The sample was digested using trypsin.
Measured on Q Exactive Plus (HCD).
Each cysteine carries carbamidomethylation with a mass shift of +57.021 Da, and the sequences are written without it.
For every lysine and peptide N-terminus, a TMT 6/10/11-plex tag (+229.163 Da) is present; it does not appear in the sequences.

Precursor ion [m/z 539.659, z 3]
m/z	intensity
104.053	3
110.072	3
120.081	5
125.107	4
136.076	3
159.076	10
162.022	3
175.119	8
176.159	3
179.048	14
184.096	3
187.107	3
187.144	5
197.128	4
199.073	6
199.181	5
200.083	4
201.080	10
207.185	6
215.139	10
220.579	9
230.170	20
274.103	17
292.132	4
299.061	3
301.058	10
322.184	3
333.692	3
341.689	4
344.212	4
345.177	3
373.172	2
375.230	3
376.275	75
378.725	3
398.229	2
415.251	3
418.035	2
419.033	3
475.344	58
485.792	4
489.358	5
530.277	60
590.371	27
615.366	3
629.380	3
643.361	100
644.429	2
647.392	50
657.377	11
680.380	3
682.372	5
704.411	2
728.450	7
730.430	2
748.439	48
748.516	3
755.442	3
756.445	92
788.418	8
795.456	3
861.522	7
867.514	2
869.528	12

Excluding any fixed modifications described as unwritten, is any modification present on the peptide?
No modifications to list.

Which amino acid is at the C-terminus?
K, lysine.

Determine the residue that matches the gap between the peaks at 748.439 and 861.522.
Spacing 113.083 -> leucine or isoleucine (L/I), residue mass 113.084.

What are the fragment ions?
376.275  y(1)
475.344  y(2)
590.371  y(3)
647.392  y(4)
748.439  y(5)
861.522  y(6)
344.212  b(1)
415.251  b(2)
530.277  b(3)
643.361  b(4)
756.445  b(5)
869.528  b(6)
629.380  y(4)-H2O
730.430  y(5)-H2O
615.366  a(4)
728.450  a(5)
159.076  internal-TG
187.144  internal-IT-CO
197.128  internal-IT-H2O
215.139  internal-IT
274.103  internal-TGD
373.172  internal-TGDV
230.170  whole tag

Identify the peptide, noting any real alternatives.
NADILITGDVK (0.99)